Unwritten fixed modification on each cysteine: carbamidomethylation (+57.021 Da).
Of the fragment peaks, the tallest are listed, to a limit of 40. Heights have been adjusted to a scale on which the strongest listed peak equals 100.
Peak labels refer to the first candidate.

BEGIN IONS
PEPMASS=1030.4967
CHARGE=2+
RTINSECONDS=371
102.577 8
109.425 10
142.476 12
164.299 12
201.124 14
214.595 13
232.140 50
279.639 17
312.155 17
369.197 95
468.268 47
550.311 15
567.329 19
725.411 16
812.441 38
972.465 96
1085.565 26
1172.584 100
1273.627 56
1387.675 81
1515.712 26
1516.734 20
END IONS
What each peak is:
201.124,b2
232.140,y2
312.155,b3-H2O
369.197,y3
468.268,y4
550.311,y5-NH3
567.329,y5
725.411,y7
812.441,y8
972.465,y9
1085.565,y10
1172.584,y11
1273.627,y12
1387.675,y13
1515.712,y14
Peptide call: LSENTQNTSLCSGTVVHGR (99%)
Chemical formula: C82H138N28O32S
Monoisotopic mass: 2058.9753 Da
Bond coverage: 13 of 18
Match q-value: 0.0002
Observed mass: 2058.979 Da
Residues whose order the peaks leave open: L1-S2, E3-T5, G13-T14, G18-R19

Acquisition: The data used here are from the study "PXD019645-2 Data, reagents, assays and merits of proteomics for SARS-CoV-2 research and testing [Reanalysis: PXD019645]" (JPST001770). The digesting enzyme was trypsin. Spectra were acquired on Orbitrap Fusion Lumos.